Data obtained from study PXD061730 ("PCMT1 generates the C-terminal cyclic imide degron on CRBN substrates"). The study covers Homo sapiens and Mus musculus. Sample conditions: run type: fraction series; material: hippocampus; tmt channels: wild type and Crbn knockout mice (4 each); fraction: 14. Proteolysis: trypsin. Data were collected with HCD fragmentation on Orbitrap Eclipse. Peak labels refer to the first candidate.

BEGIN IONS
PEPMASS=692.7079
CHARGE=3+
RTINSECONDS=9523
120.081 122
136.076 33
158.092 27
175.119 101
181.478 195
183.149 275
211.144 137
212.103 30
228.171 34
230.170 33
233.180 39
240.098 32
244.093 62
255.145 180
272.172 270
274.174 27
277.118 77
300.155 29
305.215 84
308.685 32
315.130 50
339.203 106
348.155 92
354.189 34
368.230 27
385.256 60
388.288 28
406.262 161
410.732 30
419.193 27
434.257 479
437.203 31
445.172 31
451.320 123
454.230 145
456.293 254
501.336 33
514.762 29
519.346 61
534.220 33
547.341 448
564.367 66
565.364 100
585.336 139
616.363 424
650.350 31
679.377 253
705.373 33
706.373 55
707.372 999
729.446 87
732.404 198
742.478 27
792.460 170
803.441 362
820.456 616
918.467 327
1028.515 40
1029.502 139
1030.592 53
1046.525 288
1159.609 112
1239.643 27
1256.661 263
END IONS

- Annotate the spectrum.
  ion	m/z
y1+	175.119
y2+	272.172
y3+	385.256
y4+	456.293
y5+	585.336
y6+	732.404
y7+	803.441
y8+	918.467
y9+	1046.525
y10+	1159.609
y11+	1256.661
b1+	434.257
b2+	547.341
b3+	707.372
b4+	820.456
b6+	1030.592
y1-NH3+	158.092
y2-NH3+	255.145
y3-NH3+	368.230
y9-H2O+	1028.515
y9-NH3+	1029.502
y9-H2O++	514.762
y11-NH3+	1239.643
a1+	406.262
a2+	519.346
a3+	679.377
a4+	792.460
internal LP-CO	183.149
internal LP	211.144
internal QD	244.093
internal FE	277.118
internal QDA	315.130
internal PLQ	339.203
internal AFE	348.155
internal AFEA	419.193
internal PLQD	454.230
immonium F	120.081
cleaved tag	305.215

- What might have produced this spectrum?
  (tmtpro)-ELC(cam)LPLQDAFEALPR (very strong)